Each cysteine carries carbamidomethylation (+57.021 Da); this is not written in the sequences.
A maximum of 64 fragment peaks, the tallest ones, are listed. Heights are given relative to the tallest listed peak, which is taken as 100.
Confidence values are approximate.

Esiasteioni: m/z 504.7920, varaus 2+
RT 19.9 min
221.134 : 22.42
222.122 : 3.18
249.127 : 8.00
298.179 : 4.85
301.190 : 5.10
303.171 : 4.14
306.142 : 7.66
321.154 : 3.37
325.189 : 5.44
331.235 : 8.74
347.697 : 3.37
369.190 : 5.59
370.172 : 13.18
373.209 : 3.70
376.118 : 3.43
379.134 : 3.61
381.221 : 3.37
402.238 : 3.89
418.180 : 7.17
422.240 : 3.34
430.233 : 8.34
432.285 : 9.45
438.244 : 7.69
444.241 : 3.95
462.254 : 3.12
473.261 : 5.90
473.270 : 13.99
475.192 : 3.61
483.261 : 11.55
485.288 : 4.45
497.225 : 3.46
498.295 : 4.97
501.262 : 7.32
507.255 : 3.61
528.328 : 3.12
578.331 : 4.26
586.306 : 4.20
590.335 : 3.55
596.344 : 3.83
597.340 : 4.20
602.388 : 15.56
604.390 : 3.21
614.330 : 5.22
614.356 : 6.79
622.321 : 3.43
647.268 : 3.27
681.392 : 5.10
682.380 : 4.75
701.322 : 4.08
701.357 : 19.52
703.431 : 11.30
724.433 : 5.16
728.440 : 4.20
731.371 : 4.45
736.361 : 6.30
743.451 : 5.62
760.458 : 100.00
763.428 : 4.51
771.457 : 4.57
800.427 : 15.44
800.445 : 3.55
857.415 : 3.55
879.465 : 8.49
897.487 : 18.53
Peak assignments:
- 249.127: b2+
- 306.142: b3+
- 331.235: y3+
- 373.209: TGIT internal
- 432.285: y4+
- 602.388: y6+
- 703.431: y7+
- 731.371: b8-H2O+
- 760.458: y8+
Leading candidate: TFGTGITAIK
Probability: 98%
Modified residues: none
Chemical formula: C46H77N11O14
Theoretical neutral mass: 1007.5651 Da
Mass error: +4.3 ppm
Explained intensity: 33%
Backbone bonds with an ion: 5 of 9
Measured neutral mass: 1007.569 Da
Termini: one end was not made by the enzyme

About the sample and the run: Proteolysis: trypsin. The data come from timsTOF Pro.